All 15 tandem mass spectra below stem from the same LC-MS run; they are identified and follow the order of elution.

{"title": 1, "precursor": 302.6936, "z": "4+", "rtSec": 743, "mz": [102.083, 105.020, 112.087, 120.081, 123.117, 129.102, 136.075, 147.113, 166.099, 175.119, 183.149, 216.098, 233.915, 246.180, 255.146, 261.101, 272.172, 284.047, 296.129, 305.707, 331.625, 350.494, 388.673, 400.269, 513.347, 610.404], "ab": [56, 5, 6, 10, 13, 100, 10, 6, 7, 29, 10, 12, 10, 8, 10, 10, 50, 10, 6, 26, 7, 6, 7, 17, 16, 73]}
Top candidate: INELKPLKPR
Probability: 0.99
Modified residues: none
Elemental formula: C55H98N16O14
Precursor error: +0.4 ppm
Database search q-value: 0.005
Assignments: {"175.119": "y1", "272.172": "y2", "400.269": "y3", "513.347": "y4", "610.404": "y5", "305.707": "y5++", "255.146": "y2-NH3", "112.087": "imm R-NH3"}

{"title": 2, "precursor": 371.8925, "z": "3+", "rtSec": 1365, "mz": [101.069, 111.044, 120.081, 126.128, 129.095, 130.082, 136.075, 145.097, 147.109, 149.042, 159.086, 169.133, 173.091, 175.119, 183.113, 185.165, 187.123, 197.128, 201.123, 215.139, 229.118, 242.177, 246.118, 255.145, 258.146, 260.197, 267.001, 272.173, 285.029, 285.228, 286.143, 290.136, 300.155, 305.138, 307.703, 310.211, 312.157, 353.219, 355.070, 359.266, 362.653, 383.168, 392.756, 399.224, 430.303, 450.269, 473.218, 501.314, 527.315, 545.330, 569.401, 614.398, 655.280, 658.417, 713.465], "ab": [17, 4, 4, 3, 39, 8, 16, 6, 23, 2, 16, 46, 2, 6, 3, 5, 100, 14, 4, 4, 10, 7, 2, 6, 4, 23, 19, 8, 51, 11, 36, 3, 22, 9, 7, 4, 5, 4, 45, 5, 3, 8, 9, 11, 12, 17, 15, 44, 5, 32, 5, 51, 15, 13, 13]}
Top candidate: TIDAVIKTPR
Probability: 0.99
Modified residues: none
Elemental formula: C49H88N14O15
Precursor error: +0.3 ppm
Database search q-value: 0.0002
Assignments: {"175.119": "y1", "272.173": "y2", "501.314": "y4", "614.398": "y5", "307.703": "y5++", "713.465": "y6", "392.756": "y7++", "450.269": "y8++", "215.139": "b2", "255.145": "y2-NH3", "197.128": "b2-H2O", "312.157": "b3-H2O", "300.155": "int. IDA", "399.224": "int. IDAV"}

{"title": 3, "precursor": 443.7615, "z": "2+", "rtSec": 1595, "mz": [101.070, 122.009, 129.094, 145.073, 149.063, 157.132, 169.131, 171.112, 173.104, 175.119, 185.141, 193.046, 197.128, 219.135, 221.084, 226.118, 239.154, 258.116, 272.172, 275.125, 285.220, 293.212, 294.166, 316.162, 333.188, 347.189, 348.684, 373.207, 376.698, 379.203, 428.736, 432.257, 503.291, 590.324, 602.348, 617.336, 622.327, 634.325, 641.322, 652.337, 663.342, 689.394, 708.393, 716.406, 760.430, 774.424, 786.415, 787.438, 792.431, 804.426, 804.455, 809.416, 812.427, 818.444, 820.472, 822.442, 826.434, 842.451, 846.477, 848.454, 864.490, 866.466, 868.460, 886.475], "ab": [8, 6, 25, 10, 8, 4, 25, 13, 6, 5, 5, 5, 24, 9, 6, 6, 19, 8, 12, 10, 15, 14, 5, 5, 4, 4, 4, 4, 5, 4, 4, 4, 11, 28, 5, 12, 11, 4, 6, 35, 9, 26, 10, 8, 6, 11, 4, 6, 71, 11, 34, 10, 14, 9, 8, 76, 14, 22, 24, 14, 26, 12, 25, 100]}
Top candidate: VAVNAVTGR
Probability: 0.90
Modified residues: none
Elemental formula: C37H67N13O12
Precursor error: +5.9 ppm
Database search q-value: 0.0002
Assignments: {"175.119": "y1", "333.188": "y3", "432.257": "y4", "503.291": "y5", "617.336": "y6", "716.406": "y7", "787.438": "y8", "171.112": "b2", "316.162": "y3-NH3"}

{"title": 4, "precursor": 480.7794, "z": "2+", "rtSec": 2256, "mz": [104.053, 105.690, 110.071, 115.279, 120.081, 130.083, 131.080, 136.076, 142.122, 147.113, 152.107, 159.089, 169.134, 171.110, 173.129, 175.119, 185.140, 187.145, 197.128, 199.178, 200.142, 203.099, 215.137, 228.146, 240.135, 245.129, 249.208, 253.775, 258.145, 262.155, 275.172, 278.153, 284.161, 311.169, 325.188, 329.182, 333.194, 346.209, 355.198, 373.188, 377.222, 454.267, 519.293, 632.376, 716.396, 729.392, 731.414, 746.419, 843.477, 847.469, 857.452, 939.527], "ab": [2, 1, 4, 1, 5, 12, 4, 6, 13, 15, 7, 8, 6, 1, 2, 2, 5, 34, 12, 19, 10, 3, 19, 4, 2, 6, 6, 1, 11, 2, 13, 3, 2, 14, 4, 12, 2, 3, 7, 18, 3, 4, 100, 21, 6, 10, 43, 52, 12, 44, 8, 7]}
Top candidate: LTNLPFQK
Probability: 0.99
Modified residues: none
Elemental formula: C45H73N11O12
Precursor error: +0.2 ppm
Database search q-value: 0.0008
Assignments: {"147.113": "y1", "275.172": "y2", "519.293": "y4", "632.376": "y5", "746.419": "y6", "847.469": "y7", "215.137": "b2", "329.182": "b3", "258.145": "y2-NH3", "729.392": "y6-NH3", "197.128": "b2-H2O", "311.169": "b3-H2O", "187.145": "a2", "245.129": "int. PF", "325.188": "int. NLP", "373.188": "int. PFQ", "120.081": "imm F"}

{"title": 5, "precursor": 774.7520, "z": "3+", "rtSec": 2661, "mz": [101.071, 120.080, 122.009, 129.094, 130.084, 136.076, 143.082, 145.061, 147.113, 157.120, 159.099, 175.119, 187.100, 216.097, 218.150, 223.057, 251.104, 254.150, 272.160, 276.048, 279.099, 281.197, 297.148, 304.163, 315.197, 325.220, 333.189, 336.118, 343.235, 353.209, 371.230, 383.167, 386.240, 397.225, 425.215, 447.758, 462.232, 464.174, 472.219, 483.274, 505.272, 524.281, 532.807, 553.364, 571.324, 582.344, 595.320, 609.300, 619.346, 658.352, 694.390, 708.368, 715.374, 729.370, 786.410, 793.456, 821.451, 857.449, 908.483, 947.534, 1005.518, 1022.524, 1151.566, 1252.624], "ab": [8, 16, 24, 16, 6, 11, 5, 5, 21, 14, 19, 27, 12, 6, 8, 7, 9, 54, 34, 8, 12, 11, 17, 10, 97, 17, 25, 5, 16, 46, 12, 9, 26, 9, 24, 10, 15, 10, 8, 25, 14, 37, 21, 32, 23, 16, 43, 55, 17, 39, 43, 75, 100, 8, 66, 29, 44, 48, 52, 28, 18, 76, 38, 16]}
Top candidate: LASVPAGGAAVAVVSSGAAAGSGGAAPAK
Probability: 0.90
Modified residues: none
Elemental formula: C99H168N30O34
Precursor error: +0.1 ppm
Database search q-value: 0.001
Assignments: {"147.113": "y1", "218.150": "y2", "386.240": "y4", "571.324": "y7", "658.352": "y8", "715.374": "y9", "786.410": "y10", "857.449": "y11", "272.160": "b3", "371.230": "b4", "254.150": "b3-H2O", "947.534": "b12-H2O", "343.235": "a4", "216.097": "int. SGA", "425.215": "int. PAGGAA"}
Likely also present: GSC(mmts)TENSIVFEGTR (2+), giving b2 145.061, y1 175.119, y3 333.189, y4 462.232, y5 609.300, y6 708.368, y7 821.451, y8 908.483, y9 1022.524, y10 1151.566, y11 1252.624

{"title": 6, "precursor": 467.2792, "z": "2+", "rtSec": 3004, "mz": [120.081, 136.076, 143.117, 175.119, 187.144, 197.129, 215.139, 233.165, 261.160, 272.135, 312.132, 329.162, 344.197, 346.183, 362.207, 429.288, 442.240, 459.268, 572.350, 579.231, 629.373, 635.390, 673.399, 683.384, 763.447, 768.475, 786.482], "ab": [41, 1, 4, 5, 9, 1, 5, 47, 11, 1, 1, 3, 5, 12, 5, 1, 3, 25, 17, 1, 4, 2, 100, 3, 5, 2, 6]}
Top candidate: FITILGNR
Probability: 0.99
Modified residues: none
Elemental formula: C43H72N12O11
Precursor error: -0.5 ppm
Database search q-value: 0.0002
Assignments: {"175.119": "y1", "346.183": "y3", "459.268": "y4", "572.350": "y5", "673.399": "y6", "786.482": "y7", "261.160": "b2", "362.207": "b3", "272.135": "y2-NH3", "442.240": "y4-NH3", "768.475": "y7-H2O", "344.197": "b3-H2O", "233.165": "a2", "187.144": "int. IT-CO", "197.129": "int. IT-H2O", "215.139": "int. IT", "120.081": "imm F"}

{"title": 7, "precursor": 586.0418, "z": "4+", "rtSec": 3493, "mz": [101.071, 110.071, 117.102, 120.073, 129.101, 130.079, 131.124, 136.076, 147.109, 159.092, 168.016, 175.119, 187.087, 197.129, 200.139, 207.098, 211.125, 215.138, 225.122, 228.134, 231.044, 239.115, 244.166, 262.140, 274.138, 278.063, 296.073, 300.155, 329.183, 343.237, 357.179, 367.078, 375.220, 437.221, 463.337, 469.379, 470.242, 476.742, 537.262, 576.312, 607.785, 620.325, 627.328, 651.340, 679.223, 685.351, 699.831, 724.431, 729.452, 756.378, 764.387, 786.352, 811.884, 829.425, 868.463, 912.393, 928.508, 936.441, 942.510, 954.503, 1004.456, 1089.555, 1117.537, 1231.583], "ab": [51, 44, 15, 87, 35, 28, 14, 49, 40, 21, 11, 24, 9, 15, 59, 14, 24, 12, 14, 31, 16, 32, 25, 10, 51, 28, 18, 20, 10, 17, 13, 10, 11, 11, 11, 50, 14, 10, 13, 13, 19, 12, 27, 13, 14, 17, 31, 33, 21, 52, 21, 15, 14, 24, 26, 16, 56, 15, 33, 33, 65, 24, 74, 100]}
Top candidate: VQELTMQLFMDHQLHSEVR
Probability: 0.90
Modified residues: none
Elemental formula: C101H161N29O31S2
Precursor error: +1.1 ppm
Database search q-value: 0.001
Assignments: {"175.119": "y1", "627.328": "y5", "868.463": "y7", "699.831": "y11++", "756.378": "y12++", "936.441": "y15++", "228.134": "b2", "357.179": "b3", "811.884": "y13-NH3++", "200.139": "a2", "329.183": "a3", "101.071": "imm Q", "110.071": "imm H"}

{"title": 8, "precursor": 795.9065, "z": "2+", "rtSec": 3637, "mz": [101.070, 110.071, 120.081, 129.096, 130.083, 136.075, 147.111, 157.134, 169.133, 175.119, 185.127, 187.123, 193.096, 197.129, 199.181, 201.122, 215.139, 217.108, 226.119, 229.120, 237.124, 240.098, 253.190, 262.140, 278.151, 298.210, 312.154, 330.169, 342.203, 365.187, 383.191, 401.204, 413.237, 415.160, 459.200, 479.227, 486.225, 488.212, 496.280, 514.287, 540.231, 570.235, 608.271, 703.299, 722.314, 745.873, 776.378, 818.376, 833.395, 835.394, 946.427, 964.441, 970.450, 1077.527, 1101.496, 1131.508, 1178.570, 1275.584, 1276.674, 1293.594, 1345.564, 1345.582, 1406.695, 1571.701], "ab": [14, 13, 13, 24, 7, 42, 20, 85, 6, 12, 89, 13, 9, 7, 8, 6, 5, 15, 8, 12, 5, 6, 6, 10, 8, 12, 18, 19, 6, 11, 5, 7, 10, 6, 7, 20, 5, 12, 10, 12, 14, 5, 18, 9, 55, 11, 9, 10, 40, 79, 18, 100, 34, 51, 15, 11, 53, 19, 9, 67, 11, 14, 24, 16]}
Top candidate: ALLDTLELNENSMK
Probability: 0.99
Modified residues: none
Elemental formula: C67H115N17O25S
Precursor error: +0.9 ppm
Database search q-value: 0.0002
Assignments: {"147.111": "y1", "278.151": "y2", "365.187": "y3", "479.227": "y4", "608.271": "y5", "722.314": "y6", "835.394": "y7", "964.441": "y8", "1077.527": "y9", "1178.570": "y10", "1293.594": "y11", "1406.695": "y12", "185.127": "b2", "298.210": "b3", "413.237": "b4", "514.287": "b5", "818.376": "y7-NH3", "946.427": "y8-H2O", "1275.584": "y11-H2O", "496.280": "b5-H2O", "157.134": "a2", "197.129": "int. TL-H2O", "201.122": "int. LD-CO", "215.139": "int. TL", "229.120": "int. LD", "342.203": "int. LLD"}

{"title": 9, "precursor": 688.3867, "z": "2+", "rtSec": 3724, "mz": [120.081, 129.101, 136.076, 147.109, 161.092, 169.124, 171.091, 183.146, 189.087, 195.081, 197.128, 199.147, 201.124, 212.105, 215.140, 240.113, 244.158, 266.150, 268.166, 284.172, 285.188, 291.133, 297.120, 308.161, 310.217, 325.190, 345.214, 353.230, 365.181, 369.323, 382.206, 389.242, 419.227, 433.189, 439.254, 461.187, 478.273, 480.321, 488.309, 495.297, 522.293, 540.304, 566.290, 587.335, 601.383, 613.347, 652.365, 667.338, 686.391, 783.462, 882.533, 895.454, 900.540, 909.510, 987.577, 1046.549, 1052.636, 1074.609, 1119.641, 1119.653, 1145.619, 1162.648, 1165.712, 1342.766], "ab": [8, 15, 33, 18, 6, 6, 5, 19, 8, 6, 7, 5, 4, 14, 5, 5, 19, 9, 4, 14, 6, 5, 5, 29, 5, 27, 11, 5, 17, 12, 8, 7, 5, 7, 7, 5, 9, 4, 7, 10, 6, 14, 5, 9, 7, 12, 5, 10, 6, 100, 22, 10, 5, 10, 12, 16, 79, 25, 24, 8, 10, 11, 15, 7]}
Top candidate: STISSDALLVLEK
Probability: 0.90
Modified residues: none
Elemental formula: C60H106N14O22
Precursor error: -1.3 ppm
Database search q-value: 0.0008
Assignments: {"389.242": "y3", "488.309": "y4", "601.383": "y5", "900.540": "y8", "987.577": "y9", "1074.609": "y10", "189.087": "b2", "129.101": "y1-H2O", "882.533": "y8-H2O", "161.092": "a2"}
Likely also present: NPIGLVPVLETPK (2+), giving b2 212.105, b3 325.190, y3 345.214, b5 495.297, y7 783.462, y10 1052.636

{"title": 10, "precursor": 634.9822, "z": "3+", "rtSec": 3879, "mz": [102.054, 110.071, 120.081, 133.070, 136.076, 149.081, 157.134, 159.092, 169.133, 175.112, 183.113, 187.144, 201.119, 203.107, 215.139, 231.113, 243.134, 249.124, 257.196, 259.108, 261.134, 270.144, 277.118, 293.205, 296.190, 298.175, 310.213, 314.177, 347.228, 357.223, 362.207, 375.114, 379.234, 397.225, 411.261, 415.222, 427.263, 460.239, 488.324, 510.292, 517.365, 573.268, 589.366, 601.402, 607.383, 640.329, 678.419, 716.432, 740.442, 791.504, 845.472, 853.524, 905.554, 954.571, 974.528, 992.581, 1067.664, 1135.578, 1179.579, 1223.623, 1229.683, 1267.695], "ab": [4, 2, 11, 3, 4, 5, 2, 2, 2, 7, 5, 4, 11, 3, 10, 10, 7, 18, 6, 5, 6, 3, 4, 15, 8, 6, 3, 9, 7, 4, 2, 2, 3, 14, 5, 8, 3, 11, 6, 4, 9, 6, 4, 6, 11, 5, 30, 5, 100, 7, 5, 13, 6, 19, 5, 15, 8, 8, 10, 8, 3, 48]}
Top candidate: LEALPC(mmts)QQEEDLLSLR
Probability: 0.90
Modified residues: methylthio (MMTS) blocking on C6
Elemental formula: C80H135N21O28S2
Precursor error: +1.1 ppm
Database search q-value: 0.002
Assignments: {"488.324": "y4", "601.402": "y5", "716.432": "y6", "845.472": "y7", "974.528": "y8", "243.134": "b2", "314.177": "b3", "427.263": "b4", "357.223": "y3-H2O", "215.139": "a2"}

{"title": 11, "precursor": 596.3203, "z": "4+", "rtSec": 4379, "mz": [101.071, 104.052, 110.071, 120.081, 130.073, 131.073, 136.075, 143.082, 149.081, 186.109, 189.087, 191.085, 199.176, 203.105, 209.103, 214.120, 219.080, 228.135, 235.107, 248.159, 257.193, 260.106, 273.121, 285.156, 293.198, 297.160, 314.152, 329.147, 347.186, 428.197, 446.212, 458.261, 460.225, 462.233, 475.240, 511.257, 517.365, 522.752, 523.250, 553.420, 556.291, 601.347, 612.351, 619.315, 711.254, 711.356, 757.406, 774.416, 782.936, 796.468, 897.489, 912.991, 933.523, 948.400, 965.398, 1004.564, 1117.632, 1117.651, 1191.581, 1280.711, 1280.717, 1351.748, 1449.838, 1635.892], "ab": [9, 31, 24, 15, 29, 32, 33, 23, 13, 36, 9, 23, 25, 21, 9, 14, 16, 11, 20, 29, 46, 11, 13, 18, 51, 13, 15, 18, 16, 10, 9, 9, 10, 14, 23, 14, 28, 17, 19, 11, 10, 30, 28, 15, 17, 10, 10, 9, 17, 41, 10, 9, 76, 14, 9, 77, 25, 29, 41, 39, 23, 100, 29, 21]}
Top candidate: ISMAGVTSANVAYLAHAIHQVTK
Probability: 0.99
Modified residues: none
Elemental formula: C105H172N30O31S
Precursor error: -0.2 ppm
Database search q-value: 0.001
Assignments: {"248.159": "y2", "612.351": "y5", "796.468": "y7", "933.523": "y8", "1004.564": "y9", "1117.651": "y10", "1280.711": "y11", "1351.748": "y12", "782.936": "y14++", "1635.892": "y15", "460.225": "b5", "458.261": "y4-NH3", "774.416": "y14-NH3++", "314.152": "b3-H2O", "228.135": "int. AGV", "260.106": "int. MAG", "273.121": "int. SAN", "285.156": "int. ANV", "101.071": "imm Q", "104.052": "imm M", "110.071": "imm H", "136.075": "imm Y"}

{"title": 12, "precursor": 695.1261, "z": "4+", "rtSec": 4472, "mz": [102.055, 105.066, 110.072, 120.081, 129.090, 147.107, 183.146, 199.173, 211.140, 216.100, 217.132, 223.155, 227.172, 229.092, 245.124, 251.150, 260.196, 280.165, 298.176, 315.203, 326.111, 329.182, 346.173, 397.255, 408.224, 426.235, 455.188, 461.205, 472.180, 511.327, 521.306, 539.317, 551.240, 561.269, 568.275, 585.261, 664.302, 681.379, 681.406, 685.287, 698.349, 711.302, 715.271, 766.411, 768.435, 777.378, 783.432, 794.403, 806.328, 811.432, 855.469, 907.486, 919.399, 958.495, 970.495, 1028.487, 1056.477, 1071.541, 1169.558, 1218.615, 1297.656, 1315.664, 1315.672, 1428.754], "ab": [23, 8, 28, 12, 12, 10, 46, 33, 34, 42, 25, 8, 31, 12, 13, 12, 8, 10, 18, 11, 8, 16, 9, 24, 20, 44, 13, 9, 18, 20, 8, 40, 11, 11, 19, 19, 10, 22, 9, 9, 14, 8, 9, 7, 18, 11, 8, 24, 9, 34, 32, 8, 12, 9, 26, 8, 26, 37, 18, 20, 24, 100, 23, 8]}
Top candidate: LLINNNEIPLSQLPFTDSSGNIHIK
Probability: 0.99
Modified residues: none
Elemental formula: C124H201N33O39
Precursor error: -0.2 ppm
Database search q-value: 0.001
Assignments: {"260.196": "y2", "397.255": "y3", "681.406": "y6", "768.435": "y7", "855.469": "y8", "970.495": "y9", "1071.541": "y10", "1218.615": "y11", "1315.664": "y12", "1428.754": "y13", "227.172": "b2", "811.432": "b7", "1297.656": "y12-H2O", "794.403": "b7-NH3", "907.486": "b8-NH3", "783.432": "a7", "280.165": "int. PLS-H2O", "298.176": "int. PLS", "329.182": "int. LSQ", "426.235": "int. PLSQ", "461.205": "int. PFTD", "472.180": "int. NNNE", "539.317": "int. PLSQL", "102.055": "imm E", "110.072": "imm H", "120.081": "imm F"}

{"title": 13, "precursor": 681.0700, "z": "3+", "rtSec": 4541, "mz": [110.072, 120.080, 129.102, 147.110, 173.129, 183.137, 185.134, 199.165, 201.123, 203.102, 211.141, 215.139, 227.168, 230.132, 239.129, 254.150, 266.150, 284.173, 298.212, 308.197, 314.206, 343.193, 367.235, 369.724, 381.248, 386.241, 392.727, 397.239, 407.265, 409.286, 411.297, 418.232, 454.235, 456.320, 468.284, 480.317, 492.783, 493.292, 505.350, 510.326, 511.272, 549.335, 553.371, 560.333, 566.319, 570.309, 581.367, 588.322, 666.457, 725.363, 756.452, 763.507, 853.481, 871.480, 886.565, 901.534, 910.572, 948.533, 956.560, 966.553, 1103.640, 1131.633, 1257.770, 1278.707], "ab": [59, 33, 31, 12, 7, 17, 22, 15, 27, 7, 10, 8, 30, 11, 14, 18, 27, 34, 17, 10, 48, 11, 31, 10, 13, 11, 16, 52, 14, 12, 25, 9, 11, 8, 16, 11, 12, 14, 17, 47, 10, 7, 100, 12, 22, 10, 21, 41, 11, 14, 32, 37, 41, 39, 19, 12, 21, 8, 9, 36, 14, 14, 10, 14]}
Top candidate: HTVIHPVSLFFPLPPIVK
Probability: 0.99
Modified residues: none
Elemental formula: C102H157N23O21
Precursor error: -2.1 ppm
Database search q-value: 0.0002
Assignments: {"147.110": "y1", "456.320": "y4", "553.371": "y5", "666.457": "y6", "763.507": "y7", "910.572": "y8", "1257.770": "y11", "588.322": "b5", "343.193": "b6++", "392.727": "b7++", "871.480": "b8", "492.783": "b9++", "1131.633": "b10", "566.319": "b10++", "1278.707": "b11", "129.102": "y1-H2O", "570.309": "b5-H2O", "853.481": "b8-H2O", "966.553": "b9-H2O", "560.333": "a5", "1103.640": "a10", "173.129": "int. TV-CO", "201.123": "int. TV", "308.197": "int. PLP", "314.206": "int. TVI", "407.265": "int. PPIV", "110.072": "imm H", "120.080": "imm F"}

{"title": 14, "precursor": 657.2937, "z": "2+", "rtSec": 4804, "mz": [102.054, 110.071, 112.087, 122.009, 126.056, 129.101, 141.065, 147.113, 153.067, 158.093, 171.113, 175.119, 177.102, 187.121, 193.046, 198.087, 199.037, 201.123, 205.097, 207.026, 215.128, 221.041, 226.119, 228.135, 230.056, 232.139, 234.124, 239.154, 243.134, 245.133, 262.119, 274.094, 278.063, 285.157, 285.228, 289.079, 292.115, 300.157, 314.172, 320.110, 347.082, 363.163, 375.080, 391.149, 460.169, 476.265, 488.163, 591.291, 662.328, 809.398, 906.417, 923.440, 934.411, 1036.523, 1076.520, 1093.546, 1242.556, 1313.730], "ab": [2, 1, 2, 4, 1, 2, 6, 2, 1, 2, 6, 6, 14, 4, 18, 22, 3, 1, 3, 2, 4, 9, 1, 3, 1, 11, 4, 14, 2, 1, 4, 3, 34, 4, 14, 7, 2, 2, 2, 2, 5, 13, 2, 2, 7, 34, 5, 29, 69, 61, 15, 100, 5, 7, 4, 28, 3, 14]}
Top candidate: AC(mmts)GLNFADLMGR
Probability: 0.99
Modified residues: methylthio (MMTS) blocking on C2
Elemental formula: C54H88N16O16S3
Precursor error: +0.2 ppm
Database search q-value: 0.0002
Assignments: {"175.119": "y1", "232.139": "y2", "476.265": "y4", "591.291": "y5", "662.328": "y6", "809.398": "y7", "923.440": "y8", "1036.523": "y9", "1093.546": "y10", "221.041": "b2", "278.063": "b3", "391.149": "b4", "158.093": "y1-NH3", "906.417": "y8-NH3", "1076.520": "y10-NH3", "488.163": "b5-NH3", "193.046": "a2", "171.113": "int. GL", "207.026": "int. C(mmts)G", "228.135": "int. LN", "234.124": "int. NF-CO", "245.133": "int. LM", "262.119": "int. NF", "285.157": "int. GLN", "300.157": "int. ADL", "320.110": "int. C(mmts)GL", "112.087": "imm R-NH3"}

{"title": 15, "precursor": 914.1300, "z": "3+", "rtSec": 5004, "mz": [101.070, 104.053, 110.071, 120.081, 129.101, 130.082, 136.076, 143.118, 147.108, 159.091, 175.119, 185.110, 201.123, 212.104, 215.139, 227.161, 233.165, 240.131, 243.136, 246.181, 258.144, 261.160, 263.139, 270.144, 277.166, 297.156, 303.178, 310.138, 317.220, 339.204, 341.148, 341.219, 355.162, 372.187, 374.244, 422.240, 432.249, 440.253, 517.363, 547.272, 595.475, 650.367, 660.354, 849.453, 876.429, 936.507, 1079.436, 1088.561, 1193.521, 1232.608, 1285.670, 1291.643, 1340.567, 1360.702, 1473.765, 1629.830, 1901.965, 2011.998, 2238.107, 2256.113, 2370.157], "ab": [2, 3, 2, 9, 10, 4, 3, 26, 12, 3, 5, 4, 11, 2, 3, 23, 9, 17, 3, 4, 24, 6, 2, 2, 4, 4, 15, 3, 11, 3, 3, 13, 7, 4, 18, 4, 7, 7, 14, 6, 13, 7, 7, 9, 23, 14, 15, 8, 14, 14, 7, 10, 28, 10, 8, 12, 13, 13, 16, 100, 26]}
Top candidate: GISLNPEQWNQLKDQISEIDDAVK
Probability: 0.99
Modified residues: none
Elemental formula: C119H190N32O42
Precursor error: -1.2 ppm
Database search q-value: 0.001
Assignments: {"246.181": "y2", "317.220": "y3", "432.249": "y4", "547.272": "y5", "660.354": "y6", "876.429": "y8", "1232.608": "y11", "1360.702": "y12", "1473.765": "y13", "1901.965": "y16", "2256.113": "y19", "2370.157": "y20", "258.144": "b3", "129.101": "y1-H2O", "2011.998": "y17-H2O", "2238.107": "y19-H2O", "240.131": "b3-H2O", "1088.561": "b19-H2O++", "143.118": "a2", "201.123": "int. IS", "212.104": "int. NP", "215.139": "int. EI-CO", "243.136": "int. EI", "341.148": "int. NPE", "355.162": "int. PEQ", "372.187": "int. KDQ", "101.070": "imm Q", "159.091": "imm W"}

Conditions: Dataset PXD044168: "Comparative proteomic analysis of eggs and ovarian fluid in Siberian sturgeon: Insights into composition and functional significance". The sample was obtained from Acipenser baerii. Comparative proteomic study of eggs and ovarian fluid collected from the same five hormonally stimulated Siberian sturgeon females in the spawning season. The aim was to characterise the protein composition of both materials and identify differentially abundant proteins and their functions. For digestion, trypsin was used. Mass spectrometer used: Orbitrap Exploris 480.